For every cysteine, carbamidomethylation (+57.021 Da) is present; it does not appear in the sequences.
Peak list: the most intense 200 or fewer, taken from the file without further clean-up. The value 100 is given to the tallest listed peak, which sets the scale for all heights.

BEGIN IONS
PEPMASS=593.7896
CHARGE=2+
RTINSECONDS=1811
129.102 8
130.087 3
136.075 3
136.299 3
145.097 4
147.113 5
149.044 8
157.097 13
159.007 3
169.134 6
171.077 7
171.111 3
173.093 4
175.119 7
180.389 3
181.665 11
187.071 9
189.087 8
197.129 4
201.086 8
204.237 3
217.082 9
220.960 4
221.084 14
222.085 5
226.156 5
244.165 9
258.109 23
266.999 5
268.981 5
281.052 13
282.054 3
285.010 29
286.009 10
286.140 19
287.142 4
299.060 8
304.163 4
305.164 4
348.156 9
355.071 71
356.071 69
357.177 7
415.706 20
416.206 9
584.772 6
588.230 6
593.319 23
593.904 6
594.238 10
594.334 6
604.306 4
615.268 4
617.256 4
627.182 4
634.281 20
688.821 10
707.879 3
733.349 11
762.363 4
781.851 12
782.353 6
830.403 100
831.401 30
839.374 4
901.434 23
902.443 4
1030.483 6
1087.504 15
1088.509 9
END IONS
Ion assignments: {"175.119": "y1 +R", "304.163": "y2 +E", "634.281": "y5 +NSE", "733.349": "y6 +V", "830.403": "y7 +P", "415.706": "y7(2+)", "901.434": "y8 +A", "1030.483": "y9 +E", "1087.504": "y10 +G", "157.097": "b2 +VG", "286.140": "b3 +E", "357.177": "b4 +A", "617.256": "y5-17", "129.102": "a2", "169.134": "int. PV-28", "173.093": "int. EA-28", "187.071": "int. GE", "189.087": "int. SE-28", "197.129": "int. PV", "201.086": "int. EA", "217.082": "int. SE", "258.109": "int. GEA", "287.142": "b3 iso1", "416.206": "y7(2+) iso1", "831.401": "y7 iso1", "902.443": "y8 iso1", "1088.509": "y10 iso1"}
Sequence: VGEAPVNSEER
Assignment confidence: 0.99
PTMs: none
Chemical formula: C48H79N15O20
Calculated monoisotopic mass: 1185.5626 Da
Precursor error: +1.7 ppm
Bond coverage: 8 of 10
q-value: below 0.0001
Protein: Uncharacterized protein Rv2633c (Rv2633c, P9WL59)
Species: Mycobacterium tuberculosis
Precursor neutral mass: 1185.565 Da
Order not shown by the fragments: N7-E9

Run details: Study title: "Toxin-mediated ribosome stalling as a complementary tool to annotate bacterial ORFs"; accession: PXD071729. Organism: Mycobacterium tuberculosis H37Rv. The protein sample was treated with trypsin for digestion. Spectra from Orbitrap Eclipse.